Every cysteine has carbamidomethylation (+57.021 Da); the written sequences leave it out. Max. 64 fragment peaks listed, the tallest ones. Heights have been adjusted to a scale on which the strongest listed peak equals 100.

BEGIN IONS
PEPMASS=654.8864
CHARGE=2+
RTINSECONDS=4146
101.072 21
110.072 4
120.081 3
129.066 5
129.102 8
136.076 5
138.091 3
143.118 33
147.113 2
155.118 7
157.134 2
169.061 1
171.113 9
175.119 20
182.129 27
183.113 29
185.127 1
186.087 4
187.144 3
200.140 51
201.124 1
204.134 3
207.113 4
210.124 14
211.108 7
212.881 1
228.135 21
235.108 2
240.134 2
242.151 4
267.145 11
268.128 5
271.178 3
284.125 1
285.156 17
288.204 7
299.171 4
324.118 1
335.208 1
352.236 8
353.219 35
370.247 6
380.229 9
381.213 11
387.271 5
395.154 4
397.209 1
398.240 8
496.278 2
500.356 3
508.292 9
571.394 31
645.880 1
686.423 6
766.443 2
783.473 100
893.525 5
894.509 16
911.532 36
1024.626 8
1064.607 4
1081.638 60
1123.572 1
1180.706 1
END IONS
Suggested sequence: QVGIQPDALVLR (confidence 99%)
Modifications: none; Calculated monoisotopic mass: 1307.7561 Da; Measured neutral mass: 1307.758 Da; Order not fixed by the main ion series: none
Peaks accounted for: 101.072: a1 | 143.118: internal-GI-CO | 157.134: internal-AL-CO | 171.113: internal-GI | 175.119: y1 | 185.127: internal-AL | 200.140: a2 | 210.124: b2-H2O | 211.108: b2-NH3 | 228.135: b2 | 242.151: internal-IQ | 267.145: b3-H2O | 268.128: b3-NH3 | 271.178: y2-NH3 | 284.125: internal-PDA | 285.156: b3 | 288.204: y2 | 299.171: internal-GIQ | 370.247: y3-NH3 | 380.229: b4-H2O | 381.213: b4-NH3 | 387.271: y3 | 397.209: internal-PDAL | 398.240: b4 | 496.278: internal-PDALV | 500.356: y4 | 508.292: b5-H2O | 571.394: y5 | 645.880: p-H2O^2+ | 686.423: y6 | 766.443: y7-NH3 | 783.473: y7 | 893.525: y8-H2O | 894.509: y8-NH3 | 911.532: y8 | 1064.607: y10-NH3 | 1081.638: y10 | 1180.706: y11

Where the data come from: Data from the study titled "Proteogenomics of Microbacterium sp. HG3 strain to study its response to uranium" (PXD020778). The sample derives from Microbacterium sp. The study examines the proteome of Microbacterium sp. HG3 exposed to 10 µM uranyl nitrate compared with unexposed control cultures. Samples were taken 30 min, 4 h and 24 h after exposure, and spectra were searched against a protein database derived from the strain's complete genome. Experimental condition: strain: HG3. The digest was prepared with trypsin. The instrument was Q Exactive HF.